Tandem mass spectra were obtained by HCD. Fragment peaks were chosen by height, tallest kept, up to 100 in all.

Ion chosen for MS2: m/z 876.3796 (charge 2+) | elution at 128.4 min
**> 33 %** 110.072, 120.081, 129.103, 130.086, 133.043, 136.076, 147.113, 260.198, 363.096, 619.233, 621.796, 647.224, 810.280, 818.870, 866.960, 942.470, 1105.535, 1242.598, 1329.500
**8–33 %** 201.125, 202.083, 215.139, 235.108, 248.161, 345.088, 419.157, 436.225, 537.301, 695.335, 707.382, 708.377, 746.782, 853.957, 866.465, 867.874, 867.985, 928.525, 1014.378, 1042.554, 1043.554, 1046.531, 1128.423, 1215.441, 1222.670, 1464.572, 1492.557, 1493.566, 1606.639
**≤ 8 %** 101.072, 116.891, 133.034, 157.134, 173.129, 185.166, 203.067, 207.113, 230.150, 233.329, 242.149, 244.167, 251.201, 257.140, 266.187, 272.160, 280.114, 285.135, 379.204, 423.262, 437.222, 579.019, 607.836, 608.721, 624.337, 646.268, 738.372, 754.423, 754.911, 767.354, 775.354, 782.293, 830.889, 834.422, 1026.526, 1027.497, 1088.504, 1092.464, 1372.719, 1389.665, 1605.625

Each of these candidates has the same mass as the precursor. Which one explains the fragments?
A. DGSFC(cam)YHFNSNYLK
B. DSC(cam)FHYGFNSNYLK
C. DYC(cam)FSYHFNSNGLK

Option B. Compare the matched b and y ions: 14 for A, 25 for B and 6 for C.

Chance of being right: 0.99
Assigned peaks:
147.113  y1
260.198  y2
423.262  y3
537.301  y4
624.337  y5
738.372  y6
942.470  y8
1105.535  y9
1242.598  y10
621.796  y10^2
1389.665  y11
695.335  y11^2
775.354  y12^2
818.870  y13^2
203.067  b2
363.096  b3
647.224  b5
810.280  b6
1014.378  b8
1128.423  b9
1215.441  b10
1329.500  b11
1492.557  b12
746.782  b12^2
1605.625  b13
129.103  y1-18
130.086  y1-17
1088.504  y9-17
345.088  b3-18
619.233  a5
782.293  a6
1464.572  a12
867.874  prec-17^2
202.083  NS internal
257.140  FH-28 internal
285.135  FH internal
110.072  imm(H)
120.081  imm(F)
133.043  imm(C(cam))
136.076  imm(Y)
1493.566  b12 isotope